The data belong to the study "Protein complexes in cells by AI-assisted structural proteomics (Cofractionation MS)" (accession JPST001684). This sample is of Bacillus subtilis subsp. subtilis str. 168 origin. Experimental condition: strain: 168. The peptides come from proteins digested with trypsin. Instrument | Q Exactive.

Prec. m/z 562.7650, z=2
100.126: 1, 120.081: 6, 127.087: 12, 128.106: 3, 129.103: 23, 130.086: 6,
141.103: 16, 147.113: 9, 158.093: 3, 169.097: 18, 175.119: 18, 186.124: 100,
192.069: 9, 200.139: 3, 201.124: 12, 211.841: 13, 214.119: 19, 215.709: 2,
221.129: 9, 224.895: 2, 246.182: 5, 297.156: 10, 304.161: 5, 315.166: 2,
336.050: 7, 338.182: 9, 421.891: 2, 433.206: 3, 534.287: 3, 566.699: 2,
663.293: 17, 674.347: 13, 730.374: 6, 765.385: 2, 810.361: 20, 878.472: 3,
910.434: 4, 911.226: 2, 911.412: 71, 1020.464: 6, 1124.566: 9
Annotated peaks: 175.119 -> y1, 304.161 -> y2, 433.206 -> y3, 663.293 -> y5, 810.361 -> y6, 911.412 -> y7, 214.119 -> b2, 315.166 -> b3, 158.093 -> y1-NH3, 297.156 -> b3-H2O, 186.124 -> a2, 201.124 -> int VT, 120.081 -> immonium F
Top candidate: NVTFTEEQ(deam)R, probability 99%
Elemental formula: C47H73N13O19
Calculated monoisotopic mass: 1123.5146 Da
Backbone bonds with an ion: 6 of 8
Taxon: Bacillus subtilis
Order not fixed by the main ion series: N1-V2, T5-E6